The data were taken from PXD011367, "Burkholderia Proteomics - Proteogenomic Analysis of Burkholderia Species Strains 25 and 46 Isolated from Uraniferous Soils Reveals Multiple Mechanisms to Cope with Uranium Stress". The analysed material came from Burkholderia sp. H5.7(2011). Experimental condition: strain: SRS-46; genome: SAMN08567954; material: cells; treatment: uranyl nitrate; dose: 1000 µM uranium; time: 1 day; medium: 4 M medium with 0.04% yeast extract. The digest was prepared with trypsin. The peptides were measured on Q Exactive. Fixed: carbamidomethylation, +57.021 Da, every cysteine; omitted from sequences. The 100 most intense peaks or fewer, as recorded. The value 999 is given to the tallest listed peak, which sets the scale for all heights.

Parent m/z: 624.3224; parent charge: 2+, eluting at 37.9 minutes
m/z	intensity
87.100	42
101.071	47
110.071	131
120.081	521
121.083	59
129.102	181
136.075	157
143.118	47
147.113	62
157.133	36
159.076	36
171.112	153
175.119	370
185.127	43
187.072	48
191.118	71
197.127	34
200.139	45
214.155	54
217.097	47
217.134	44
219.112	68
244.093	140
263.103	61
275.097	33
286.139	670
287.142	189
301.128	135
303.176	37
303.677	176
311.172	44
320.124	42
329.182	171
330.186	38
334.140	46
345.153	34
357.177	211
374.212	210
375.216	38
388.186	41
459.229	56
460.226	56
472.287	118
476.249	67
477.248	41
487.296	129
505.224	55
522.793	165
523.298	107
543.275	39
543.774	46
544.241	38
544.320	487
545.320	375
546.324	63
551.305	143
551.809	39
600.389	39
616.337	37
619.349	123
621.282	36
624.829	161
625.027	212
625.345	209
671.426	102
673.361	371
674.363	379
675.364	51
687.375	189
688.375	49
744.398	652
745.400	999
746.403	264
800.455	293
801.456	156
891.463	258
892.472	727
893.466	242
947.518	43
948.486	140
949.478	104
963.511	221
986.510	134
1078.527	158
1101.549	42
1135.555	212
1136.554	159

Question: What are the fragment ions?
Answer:
175.119: y1 +R
303.176: y2 +Q
374.212: y3 +A
487.296: y4 +L
544.320: y5 +G
673.361: y6 +E
744.398: y7 +A
891.463: y8 +F
171.112: b2 +LG
286.139: b3 +D
357.177: b4 +A
143.118: a2
329.182: a4
244.093: internal GDA
334.140: internal DAF
101.071: imm(Q)
120.081: imm(F)
121.083: imm(F) 13C
287.142: b3 13C
330.186: a4 13C
375.216: y3 13C

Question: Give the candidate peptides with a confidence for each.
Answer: LGDAFAEGLAQR
Match probability: 0.99

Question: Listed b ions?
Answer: b2, b3 and b4.

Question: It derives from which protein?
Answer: Glycine--tRNA ligase beta subunit (glyS, A0AAQ0JLC8, Burkholderia cepacia), residues 26 to 37 (shared; other genes: 1).